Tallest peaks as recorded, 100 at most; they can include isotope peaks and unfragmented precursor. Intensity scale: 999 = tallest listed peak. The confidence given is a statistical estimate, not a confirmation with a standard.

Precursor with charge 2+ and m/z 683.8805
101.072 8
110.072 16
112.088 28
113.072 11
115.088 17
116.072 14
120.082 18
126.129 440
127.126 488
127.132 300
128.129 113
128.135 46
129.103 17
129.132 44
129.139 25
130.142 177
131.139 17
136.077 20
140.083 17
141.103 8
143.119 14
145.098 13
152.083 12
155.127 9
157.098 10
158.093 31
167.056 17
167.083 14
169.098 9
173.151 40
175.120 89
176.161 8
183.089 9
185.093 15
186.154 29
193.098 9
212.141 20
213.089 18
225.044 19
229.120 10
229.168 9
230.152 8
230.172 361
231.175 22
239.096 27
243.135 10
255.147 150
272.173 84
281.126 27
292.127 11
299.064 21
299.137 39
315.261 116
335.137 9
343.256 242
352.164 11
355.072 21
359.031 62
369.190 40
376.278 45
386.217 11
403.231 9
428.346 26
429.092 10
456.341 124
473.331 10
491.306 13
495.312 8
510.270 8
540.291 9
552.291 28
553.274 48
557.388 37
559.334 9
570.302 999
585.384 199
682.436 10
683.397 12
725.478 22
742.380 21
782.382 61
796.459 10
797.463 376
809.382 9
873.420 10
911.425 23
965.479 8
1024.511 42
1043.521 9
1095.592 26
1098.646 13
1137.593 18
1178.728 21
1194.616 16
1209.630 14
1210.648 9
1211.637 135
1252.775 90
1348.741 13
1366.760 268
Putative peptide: [TMT6plex]-LIEPDPSNPR
ID confidence: confident
Mods: a TMT 6/10/11-plex tag on the N-terminus
Error: +0.7 ppm
Intensity explained: 83%
From protein: Response regulator, OmpR-family (ompR, Q0KBM3)
Order taken from the database: P4-D5, P6-S7
Labelled peaks: 112.09 -> R-17 immonium, 126.13 -> reporter, 127.13 -> reporter, 127.13 -> reporter, 128.13 -> reporter, 128.14 -> reporter, 129.13 -> reporter, 129.14 -> reporter, 130.14 -> reporter, 131.14 -> reporter, 157.10 -> internal PS-28, 158.09 -> y1-17, 167.08 -> internal PS-18, 175.12 -> y1, 185.09 -> internal PS, 213.09 -> internal PD, 230.17 -> cleaved tag, 231.18 -> cleaved tag M+1, 243.14 -> internal IE, 255.15 -> y2-17, 272.17 -> y2, 281.13 -> internal PSN-18, 299.14 -> internal PSN, 315.26 -> a1, 343.26 -> b1, 369.19 -> y3-17, 386.22 -> y3, 428.35 -> a2, 456.34 -> b2, 552.29 -> y5-18, 553.27 -> y5-17, 557.39 -> a3, 570.30 -> y5, 585.38 -> b3, 782.38 -> y7, 797.46 -> b5, 911.43 -> y8, 1024.51 -> y9, 1095.59 -> b8, 1366.76 -> p

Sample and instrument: The sample was sourced from Cupriavidus necator H16. Experimental condition: strain: H16; material: cells. Digestion: trypsin. Instrument: Q Exactive. Where isotope peaks gave a fragment's charge, it was converted to its singly charged m/z.